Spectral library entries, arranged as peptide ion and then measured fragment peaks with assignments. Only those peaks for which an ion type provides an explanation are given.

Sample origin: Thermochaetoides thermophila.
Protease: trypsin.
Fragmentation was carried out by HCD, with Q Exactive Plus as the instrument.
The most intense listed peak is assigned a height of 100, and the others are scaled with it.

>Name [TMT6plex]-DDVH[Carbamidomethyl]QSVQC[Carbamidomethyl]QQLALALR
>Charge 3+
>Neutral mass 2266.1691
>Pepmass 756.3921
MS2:
110.07 <13.6> imm. H
175.12 <26.6> y1
230.17 <40.3> intact tag
288.20 <6.7> y2
289.10 <6.8> int(QC[Carbamidomethyl])
294.16 <9.1> int(VH[Carbamidomethyl])
359.24 <16.2> y3
377.19 <100.0> b4++
441.22 <73.3> b5++
460.22 <62.3> b2
472.32 <12.1> y4
475.73 <47.0> b6-H2O++
484.73 <91.6> b6++
525.26 <26.6> b7-H2O++
534.27 <22.6> b7++
543.36 <24.6> y5
559.29 <63.9> b3
598.30 <24.1> b8++
656.44 <38.8> y6
678.31 <9.4> b9++
725.38 <8.7> a4
733.83 <5.8> b10-NH3++
742.34 <13.5> b10++
750.72 <23.0> prec-NH3+++
751.06 <40.6> prec-NH3+++ iso1
753.37 <15.1> b4
767.48 <8.3> y7-NH3
784.50 <27.1> y7
806.37 <20.4> b11++
854.95 <8.0> y14++
862.91 <9.3> b12++
881.43 <11.1> b5
895.54 <7.6> y8-NH3
912.56 <28.5> y8
968.46 <11.5> b6
1049.52 <6.5> b7-H2O
1067.52 <7.6> b7
1072.59 <70.2> y9
1183.62 <19.6> y10-NH3
1200.65 <68.9> y10
1299.72 <25.5> y11
1386.75 <37.2> y12
1514.80 <29.3> y13
//
Confidence: high